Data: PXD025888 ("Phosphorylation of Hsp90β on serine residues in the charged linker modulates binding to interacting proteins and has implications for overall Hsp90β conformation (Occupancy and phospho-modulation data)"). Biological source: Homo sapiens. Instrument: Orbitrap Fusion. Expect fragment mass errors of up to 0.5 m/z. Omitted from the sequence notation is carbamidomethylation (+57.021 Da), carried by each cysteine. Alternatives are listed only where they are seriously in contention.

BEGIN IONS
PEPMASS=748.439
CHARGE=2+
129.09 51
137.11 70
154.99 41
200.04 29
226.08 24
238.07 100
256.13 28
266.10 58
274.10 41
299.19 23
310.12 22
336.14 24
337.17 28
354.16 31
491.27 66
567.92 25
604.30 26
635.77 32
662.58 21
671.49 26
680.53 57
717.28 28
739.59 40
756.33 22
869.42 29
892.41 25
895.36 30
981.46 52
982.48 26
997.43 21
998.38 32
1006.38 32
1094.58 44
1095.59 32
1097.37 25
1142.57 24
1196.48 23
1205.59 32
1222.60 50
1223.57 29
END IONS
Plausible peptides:
1) K(+8)HQITYLIHQAK(+8) (secure)
Elemental formula: C56[13C]12H110N16[15N]4O17
Theoretical neutral mass: 1494.8642 Da
Intensity explained: 62%
From protein: Proline-rich protein PRCC (PRCC, Q92733)
Location: 454-465
What each peak is: 154.99 [y1] | 226.08 [y2] | 354.16 [y3] | 491.27 [y4] | 604.30 [y5] | 717.28 [y6] | 981.46 [y8] | 1094.58 [y9] | 1222.60 [y10] | 680.53 [y11++] | 274.10 [b2] | 892.41 [b7] | 1142.57 [b9] | 635.77 [b10++] | 137.11 [y1-H2O] | 336.14 [y3-H2O] | 337.17 [y3-NH3] | 1205.59 [y10-NH3] | 256.13 [b2-H2O] | 671.49 [b11++ or y11-H2O++] | 739.59 [parent-H2O++] | 982.48 [y8 13C] | 1095.59 [y9 13C] | 1223.57 [y10 13C]